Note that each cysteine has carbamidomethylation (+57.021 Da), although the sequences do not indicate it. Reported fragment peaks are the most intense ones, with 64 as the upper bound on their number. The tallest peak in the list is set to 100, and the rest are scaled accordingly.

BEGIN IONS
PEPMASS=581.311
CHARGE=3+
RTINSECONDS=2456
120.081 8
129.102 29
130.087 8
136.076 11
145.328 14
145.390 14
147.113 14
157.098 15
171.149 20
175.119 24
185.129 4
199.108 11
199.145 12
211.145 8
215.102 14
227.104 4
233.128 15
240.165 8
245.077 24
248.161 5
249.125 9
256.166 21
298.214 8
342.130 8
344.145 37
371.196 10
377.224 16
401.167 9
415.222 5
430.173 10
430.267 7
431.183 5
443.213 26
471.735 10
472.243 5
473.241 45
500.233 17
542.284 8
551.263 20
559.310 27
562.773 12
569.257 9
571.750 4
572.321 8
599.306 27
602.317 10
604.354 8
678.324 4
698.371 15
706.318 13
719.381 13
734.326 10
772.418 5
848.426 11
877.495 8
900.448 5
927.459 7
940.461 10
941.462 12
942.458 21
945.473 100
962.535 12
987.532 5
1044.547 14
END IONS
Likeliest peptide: VGVVDEVVPEDQVHSK(+6)
Certainty: 99%
Modifications: a heavy SILAC label on K16
Elemental formula: C69[13C]6H122N20O27
Calculated monoisotopic mass: 1740.8990 Da
Matched intensity: 47%
Backbone bonds with an ion: 10 of 15
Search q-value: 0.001
Protein: Enoyl-CoA delta isomerase 1, mitochondrial (Eci1, P42125)
Position in protein: 207-222
Stretches of unproven order: V1-G2, V4-E6, Q12-V13, S15-K16
What each peak is:
129.102 → a2
157.098 → b2
240.165 → y2
256.166 → b3
342.130 → int(PED)
344.145 → int(VDE)
371.196 → int(GVVD)
377.224 → y3
443.213 → int(VVDE)
473.241 → y8^2+
569.257 → int(PEDQV)
599.306 → b6
604.354 → y5
698.371 → b7
706.318 → int(PEDQVH)
719.381 → y6
848.426 → y7
927.459 → y8-H2O
945.473 → y8
1044.547 → y9

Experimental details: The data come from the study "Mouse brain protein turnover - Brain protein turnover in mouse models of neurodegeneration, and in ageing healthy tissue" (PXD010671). Species: Mus musculus. Experimental condition: medium: heavy lysine (13C6-lysine) diet. Proteins were cut into peptides with trypsin. Spectra from Q Exactive, fragmentation method HCD.